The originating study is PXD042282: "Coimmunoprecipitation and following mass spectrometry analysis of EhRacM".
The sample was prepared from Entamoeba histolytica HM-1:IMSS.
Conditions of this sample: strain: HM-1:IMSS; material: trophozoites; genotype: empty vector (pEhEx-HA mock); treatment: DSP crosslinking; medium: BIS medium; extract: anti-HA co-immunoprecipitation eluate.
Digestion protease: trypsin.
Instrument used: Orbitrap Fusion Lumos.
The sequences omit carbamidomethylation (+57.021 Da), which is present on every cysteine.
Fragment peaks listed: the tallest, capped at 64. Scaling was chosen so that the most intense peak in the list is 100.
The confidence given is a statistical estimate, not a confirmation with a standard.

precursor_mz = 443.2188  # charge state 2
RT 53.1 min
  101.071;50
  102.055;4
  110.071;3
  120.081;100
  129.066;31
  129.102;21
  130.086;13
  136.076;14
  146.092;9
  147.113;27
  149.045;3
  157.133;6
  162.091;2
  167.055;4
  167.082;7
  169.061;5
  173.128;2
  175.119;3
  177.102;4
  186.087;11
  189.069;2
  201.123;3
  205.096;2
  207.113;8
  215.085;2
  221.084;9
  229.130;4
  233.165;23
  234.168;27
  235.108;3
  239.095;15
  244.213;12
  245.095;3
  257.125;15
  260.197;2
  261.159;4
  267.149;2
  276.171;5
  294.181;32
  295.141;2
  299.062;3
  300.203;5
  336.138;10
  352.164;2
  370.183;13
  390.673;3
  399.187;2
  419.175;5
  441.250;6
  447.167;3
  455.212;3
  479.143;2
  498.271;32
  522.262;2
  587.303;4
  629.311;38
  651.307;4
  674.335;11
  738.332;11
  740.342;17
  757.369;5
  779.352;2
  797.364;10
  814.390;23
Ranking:
#1 AGQMGFFK [0.99]
Elemental formula: C41H60N10O10S | Precursor mass error: +1.8 ppm | Intensity explained: 66% | Measured neutral mass: 884.423 Da | Residues whose order the peaks leave open: none
Fragment matches: 147.113 = y1, 294.181 = y2, 441.250 = y3, 498.271 = y4, 629.311 = y5, 757.369 = y6, 814.390 = y7, 129.066 = b2, 257.125 = b3, 129.102 = y1-H2O, 130.086 = y1-NH3, 276.171 = y2-H2O, 740.342 = y6-NH3, 797.364 = y7-NH3, 399.187 = y7-NH3++, 101.071 = a2, 229.130 = a3, 177.102 = int(GF-CO), 186.087 = int(GQ), 189.069 = int(MG), 205.096 = int(GF), 267.149 = int(FF-CO), 295.141 = int(FF), 336.138 = int(MGF), 352.164 = int(GFF), 120.081 = Imm-F